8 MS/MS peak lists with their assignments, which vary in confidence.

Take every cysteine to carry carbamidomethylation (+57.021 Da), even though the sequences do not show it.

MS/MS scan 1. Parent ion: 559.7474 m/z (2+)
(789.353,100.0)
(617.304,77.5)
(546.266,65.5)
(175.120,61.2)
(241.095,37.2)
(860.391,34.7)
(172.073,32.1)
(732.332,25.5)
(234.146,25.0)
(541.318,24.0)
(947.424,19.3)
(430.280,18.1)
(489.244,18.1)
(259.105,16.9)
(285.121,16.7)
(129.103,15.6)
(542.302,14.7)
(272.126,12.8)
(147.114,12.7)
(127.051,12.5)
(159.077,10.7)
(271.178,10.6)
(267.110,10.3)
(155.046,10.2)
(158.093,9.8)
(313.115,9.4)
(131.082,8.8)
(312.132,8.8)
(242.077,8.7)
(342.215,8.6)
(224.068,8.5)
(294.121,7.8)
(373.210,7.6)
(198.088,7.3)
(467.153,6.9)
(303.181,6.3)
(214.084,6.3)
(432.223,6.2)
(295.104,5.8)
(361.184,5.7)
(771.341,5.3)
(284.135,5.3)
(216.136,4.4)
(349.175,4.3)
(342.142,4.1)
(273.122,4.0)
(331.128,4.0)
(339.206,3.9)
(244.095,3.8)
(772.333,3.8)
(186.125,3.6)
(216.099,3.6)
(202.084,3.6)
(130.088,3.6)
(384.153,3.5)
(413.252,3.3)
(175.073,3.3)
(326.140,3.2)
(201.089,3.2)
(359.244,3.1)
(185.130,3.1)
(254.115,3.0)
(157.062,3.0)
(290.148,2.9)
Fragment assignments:
* 131.082 = int SA-28
* 155.046 = b2-17
* 158.093 = y1-17
* 159.077 = int SA
* 172.073 = b2
* 175.120 = y1
* 198.088 = int SAG-18
* 202.084 = int NS
* 216.099 = int SAG
* 241.095 = b3-18
* 242.077 = b3-17
* 244.095 = int AGD
* 259.105 = b3
* 273.122 = y2-17
* 290.148 = y2
* 312.132 = b4-18
* 313.115 = b4-17
* 331.128 = int SAGD
* 361.184 = y3
* 432.223 = y4
* 489.244 = y5
* 546.266 = y6
* 617.304 = y7
* 732.332 = y8
* 771.341 = y9-18
* 772.333 = y9-17
* 789.353 = y9
* 860.391 = y10
* 947.424 = y11
Best match: GNSAGDAGGAADR (0.99)
Precursor mass error: +4.8 ppm
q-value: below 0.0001

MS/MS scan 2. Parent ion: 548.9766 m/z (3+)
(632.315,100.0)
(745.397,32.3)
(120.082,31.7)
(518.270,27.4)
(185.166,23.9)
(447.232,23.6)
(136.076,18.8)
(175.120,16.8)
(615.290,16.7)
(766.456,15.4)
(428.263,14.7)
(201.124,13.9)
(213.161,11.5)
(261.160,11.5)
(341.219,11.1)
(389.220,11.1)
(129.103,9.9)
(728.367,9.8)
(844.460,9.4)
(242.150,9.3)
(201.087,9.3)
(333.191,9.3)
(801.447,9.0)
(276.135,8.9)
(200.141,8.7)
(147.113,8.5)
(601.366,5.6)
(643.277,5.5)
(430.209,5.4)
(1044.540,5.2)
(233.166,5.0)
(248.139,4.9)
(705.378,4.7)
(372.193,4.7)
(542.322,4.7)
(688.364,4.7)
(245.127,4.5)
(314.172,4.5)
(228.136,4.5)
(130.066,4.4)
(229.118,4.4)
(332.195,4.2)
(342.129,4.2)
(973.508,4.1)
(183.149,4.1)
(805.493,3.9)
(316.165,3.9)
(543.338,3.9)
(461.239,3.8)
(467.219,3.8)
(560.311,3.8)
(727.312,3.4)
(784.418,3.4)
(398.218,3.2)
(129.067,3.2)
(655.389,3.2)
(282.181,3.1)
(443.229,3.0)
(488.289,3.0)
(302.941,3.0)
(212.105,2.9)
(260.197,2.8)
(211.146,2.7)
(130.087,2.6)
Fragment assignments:
* 120.082 = F immonium
* 175.120 = y1
* 185.166 = a2
* 200.141 = int IN-28
* 201.087 = int AE
* 201.124 = int EV-28
* 213.161 = b2
* 228.136 = int IN
* 229.118 = int EV
* 233.166 = int FL-28
* 242.150 = int LQ
* 245.127 = y2-17
* 248.139 = int QF-28
* 261.160 = int FL
* 276.135 = int QF
* 314.172 = int LAE
* 316.165 = y3-17
* 332.195 = int FLA
* 333.191 = y3
* 341.219 = b3
* 389.220 = int LQF
* 430.209 = y4-17
* 447.232 = y4
* 461.239 = int FLAE
* 488.289 = b4
* 518.270 = y5
* 601.366 = b5
* 615.290 = y6-17
* 632.315 = y6
* 655.389 = b6-17
* 728.367 = y7-17
* 745.397 = y7
* 784.418 = b7-17
* 801.447 = b7
* 844.460 = y8
* 973.508 = y9
* 1044.540 = y10
Best match: VLQFLAEVINANASR (0.99)
Precursor mass error: +5.1 ppm
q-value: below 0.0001

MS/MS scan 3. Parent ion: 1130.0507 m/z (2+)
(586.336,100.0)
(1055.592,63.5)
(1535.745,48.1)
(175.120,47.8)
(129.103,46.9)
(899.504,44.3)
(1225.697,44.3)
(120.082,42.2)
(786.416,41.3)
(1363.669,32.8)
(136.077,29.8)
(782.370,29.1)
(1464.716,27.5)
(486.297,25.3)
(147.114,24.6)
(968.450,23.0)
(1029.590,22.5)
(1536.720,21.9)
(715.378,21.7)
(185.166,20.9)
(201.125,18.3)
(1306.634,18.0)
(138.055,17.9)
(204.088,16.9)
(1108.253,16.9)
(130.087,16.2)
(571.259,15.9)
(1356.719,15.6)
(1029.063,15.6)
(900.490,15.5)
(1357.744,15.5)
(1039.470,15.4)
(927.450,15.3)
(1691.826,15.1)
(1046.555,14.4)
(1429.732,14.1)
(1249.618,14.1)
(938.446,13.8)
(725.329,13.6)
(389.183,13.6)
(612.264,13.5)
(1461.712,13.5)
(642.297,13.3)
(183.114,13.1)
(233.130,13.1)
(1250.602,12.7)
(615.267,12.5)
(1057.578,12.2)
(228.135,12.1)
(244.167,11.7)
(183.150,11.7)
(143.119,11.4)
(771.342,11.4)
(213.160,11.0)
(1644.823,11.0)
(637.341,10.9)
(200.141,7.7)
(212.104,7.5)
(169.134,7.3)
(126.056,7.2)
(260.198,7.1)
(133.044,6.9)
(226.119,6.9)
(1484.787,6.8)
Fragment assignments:
* 133.044 = C(cam) immonium
* 175.120 = y1
* 212.104 = int PGG
* 228.135 = int GIG
* 586.336 = y6
* 615.267 = b6
* 715.378 = y7
* 786.416 = y8
* 899.504 = y9
* 1055.592 = y11
* 1225.697 = y13
* 1484.787 = y15
* 1644.823 = y16
Best match: DAVEEACQMGIGVIAEPGGSIR (0.90)
Precursor mass error: +8.7 ppm
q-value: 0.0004

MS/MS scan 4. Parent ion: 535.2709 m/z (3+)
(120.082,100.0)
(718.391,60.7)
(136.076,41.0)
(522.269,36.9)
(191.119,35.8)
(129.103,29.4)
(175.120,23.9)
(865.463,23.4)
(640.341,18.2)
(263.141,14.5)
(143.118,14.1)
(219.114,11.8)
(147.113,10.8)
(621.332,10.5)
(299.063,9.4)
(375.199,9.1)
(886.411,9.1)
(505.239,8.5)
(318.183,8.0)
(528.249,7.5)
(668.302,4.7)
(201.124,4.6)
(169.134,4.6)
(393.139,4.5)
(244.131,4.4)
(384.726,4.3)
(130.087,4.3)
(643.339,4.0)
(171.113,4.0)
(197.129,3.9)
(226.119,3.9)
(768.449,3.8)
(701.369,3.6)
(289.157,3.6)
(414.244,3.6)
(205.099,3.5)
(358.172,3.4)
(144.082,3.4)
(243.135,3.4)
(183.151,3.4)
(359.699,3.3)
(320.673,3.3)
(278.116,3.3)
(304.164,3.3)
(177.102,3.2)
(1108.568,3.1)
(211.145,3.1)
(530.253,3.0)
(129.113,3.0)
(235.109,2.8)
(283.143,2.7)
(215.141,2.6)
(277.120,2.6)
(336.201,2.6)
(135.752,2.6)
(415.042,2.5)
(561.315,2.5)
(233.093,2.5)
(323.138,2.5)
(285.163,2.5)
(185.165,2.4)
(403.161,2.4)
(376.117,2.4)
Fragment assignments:
* 120.082 = F immonium
* 129.113 = R immonium
* 136.076 = Y immonium
* 169.134 = int PV-28
* 175.120 = y1
* 191.119 = a2
* 197.129 = int PV
* 219.114 = b2
* 244.131 = int DK
* 278.116 = int YN
* 304.164 = y2
* 318.183 = int VFA
* 358.172 = y3-17
* 359.699 = y6^2
* 375.199 = y3
* 393.139 = int YND
* 505.239 = y4-17
* 522.269 = y4
* 621.332 = y5
* 701.369 = y6-17
* 718.391 = y6
* 865.463 = y7
* 886.411 = b7
* 1108.568 = y9
Best match: AFYNDKFPVFAER (0.99)
Precursor mass error: +4.9 ppm
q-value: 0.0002

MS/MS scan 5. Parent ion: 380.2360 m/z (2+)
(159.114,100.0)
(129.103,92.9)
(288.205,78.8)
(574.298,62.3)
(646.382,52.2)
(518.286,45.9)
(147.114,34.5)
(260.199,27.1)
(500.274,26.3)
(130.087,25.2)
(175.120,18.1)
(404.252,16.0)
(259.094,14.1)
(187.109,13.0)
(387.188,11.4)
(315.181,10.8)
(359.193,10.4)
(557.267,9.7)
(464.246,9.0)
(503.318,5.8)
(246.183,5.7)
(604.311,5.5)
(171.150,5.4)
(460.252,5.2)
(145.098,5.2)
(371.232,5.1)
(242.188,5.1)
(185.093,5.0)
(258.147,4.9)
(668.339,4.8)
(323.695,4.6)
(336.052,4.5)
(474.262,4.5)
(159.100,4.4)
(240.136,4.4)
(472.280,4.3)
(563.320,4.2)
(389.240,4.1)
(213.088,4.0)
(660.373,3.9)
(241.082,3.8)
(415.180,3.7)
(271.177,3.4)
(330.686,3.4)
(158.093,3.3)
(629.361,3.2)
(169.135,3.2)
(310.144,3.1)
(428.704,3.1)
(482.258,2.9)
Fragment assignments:
* 129.103 = y1-18
* 130.087 = y1-17
* 147.114 = y1
* 240.136 = b3-18
* 242.188 = y2-18
* 258.147 = b3
* 260.199 = y2
* 315.181 = y6-17^2
* 323.695 = y6^2
* 371.232 = b4
* 387.188 = int SGIE
* 389.240 = y3
* 472.280 = a5
* 500.274 = b5
* 629.361 = y6-17
* 646.382 = y6
Best match: ISGIEIK (0.45); else LSGIELK (0.45)

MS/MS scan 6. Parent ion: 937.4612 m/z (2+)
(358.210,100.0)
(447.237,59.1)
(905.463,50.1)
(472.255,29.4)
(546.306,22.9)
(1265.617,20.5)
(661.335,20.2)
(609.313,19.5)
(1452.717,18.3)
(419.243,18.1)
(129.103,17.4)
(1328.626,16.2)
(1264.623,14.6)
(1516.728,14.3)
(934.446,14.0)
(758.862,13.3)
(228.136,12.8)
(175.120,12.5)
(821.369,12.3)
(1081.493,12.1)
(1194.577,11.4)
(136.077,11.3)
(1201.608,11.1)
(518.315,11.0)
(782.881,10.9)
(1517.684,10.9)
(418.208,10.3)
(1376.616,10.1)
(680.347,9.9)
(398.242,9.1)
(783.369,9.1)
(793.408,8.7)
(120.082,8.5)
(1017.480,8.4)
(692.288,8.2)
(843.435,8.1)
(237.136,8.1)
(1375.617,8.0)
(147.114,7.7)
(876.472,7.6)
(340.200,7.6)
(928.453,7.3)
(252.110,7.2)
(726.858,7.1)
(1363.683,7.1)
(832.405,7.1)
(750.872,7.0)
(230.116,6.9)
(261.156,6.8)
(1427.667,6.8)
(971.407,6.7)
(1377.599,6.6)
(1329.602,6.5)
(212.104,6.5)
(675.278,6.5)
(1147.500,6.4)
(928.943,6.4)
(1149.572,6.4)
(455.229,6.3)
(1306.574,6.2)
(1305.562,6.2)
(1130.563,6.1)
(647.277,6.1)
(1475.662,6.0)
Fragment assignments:
* 129.103 = y1-18
* 147.114 = y1
* 212.104 = int NP
* 237.136 = int VH
* 252.110 = int HN
* 261.156 = y3
* 340.200 = y4-18
* 358.210 = y4
* 419.243 = a4
* 447.237 = b4
* 455.229 = y5-17
* 472.255 = y5
* 518.315 = a5
* 546.306 = b5
* 609.313 = y6
* 661.335 = b6
* 680.347 = y7
* 758.862 = b13^2
* 782.881 = y14^2
* 821.369 = b7
* 832.405 = y15^2
* 876.472 = y9-64
* 905.463 = p-64^2
* 928.453 = p-18^2
* 928.943 = p-17^2
* 934.446 = b8
* 1081.493 = b9
* 1194.577 = b10
* 1201.608 = b11-64
* 1264.623 = y12-64
* 1265.617 = b11
* 1328.626 = y12
* 1363.683 = y13-64
* 1427.667 = y13
* 1452.717 = b13-64
* 1516.728 = b13
Best match: [Gln->pyro-Glu]-QVVHVDCIM[Oxidation]LAHNPGGK (0.99)
Precursor mass error: +5.5 ppm
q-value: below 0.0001

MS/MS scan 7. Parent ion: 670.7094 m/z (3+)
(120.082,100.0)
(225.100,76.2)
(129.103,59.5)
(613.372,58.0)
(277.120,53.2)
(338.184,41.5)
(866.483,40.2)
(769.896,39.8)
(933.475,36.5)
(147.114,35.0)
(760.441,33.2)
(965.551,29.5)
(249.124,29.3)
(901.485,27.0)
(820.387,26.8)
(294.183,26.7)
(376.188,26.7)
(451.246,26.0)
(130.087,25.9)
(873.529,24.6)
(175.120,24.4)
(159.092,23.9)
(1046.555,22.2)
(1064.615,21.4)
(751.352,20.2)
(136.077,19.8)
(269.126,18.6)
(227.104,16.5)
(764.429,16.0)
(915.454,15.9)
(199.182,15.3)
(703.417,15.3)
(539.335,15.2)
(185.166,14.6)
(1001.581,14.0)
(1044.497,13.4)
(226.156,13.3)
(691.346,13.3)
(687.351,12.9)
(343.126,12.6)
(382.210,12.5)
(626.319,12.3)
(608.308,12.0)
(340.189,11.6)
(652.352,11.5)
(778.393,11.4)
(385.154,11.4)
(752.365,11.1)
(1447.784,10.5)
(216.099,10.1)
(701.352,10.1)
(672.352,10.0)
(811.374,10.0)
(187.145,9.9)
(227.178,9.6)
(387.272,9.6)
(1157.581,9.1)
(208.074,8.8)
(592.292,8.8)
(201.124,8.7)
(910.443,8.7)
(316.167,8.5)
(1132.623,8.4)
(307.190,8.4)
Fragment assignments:
* 120.082 = F immonium
* 175.120 = y1
* 225.100 = b2
* 307.190 = y5^2
* 316.167 = int PFA
* 338.184 = b3
* 340.189 = int PEL
* 387.272 = y3
* 613.372 = y5
* 760.441 = y6
* 873.529 = y7
* 1001.581 = y8
* 1132.623 = y9
* 1447.784 = y12
Best match: SHIPKPFAMQLFPELVR (0.99)
Precursor mass error: +7.1 ppm
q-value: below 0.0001

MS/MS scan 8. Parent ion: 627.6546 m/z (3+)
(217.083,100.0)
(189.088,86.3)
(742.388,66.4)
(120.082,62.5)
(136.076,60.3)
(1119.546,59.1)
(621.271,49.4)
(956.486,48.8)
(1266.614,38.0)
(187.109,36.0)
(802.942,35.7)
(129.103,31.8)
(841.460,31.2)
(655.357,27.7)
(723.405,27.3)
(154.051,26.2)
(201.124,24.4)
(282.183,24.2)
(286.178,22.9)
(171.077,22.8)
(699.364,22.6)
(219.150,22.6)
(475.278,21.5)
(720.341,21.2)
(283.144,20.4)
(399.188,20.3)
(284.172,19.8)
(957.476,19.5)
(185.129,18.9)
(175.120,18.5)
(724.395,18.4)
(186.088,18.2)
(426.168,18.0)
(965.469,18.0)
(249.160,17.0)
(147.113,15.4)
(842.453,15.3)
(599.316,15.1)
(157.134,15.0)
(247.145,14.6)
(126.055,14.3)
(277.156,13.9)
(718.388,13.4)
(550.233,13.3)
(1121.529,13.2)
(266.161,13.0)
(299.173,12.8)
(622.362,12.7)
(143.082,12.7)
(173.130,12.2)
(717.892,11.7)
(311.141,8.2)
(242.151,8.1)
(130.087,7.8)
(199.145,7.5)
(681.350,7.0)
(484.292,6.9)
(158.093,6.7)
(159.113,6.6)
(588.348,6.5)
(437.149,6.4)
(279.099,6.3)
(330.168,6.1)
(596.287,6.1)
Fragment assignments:
* 120.082 = F immonium
* 129.103 = y1-18
* 130.087 = y1-17
* 136.076 = Y immonium
* 147.113 = y1
* 159.113 = int SV-28
* 173.130 = int LS-28
* 187.109 = int SV
* 189.088 = a2
* 199.145 = int VV
* 201.124 = int LS
* 217.083 = b2
* 219.150 = int VF-28
* 247.145 = int VF
* 266.161 = y2-18
* 279.099 = int YD
* 283.144 = int FY-28
* 284.172 = y2
* 286.178 = int SVV
* 311.141 = int FY
* 330.168 = b3
* 399.188 = b4-18
* 426.168 = int FYD
* 484.292 = y4
* 655.357 = y6
* 742.388 = y7
* 841.460 = y8
* 956.486 = y9
* 1119.546 = y10
* 1266.614 = y11
Best match: SELSVVFYDVSGNSLHK (0.99)
Precursor mass error: +5.5 ppm
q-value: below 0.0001

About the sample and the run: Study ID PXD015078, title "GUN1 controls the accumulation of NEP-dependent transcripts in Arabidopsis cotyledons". The sample was taken from Arabidopsis thaliana. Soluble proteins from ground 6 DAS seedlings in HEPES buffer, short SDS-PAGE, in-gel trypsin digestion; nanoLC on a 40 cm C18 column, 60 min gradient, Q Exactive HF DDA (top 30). Enzyme used for proteolysis: trypsin.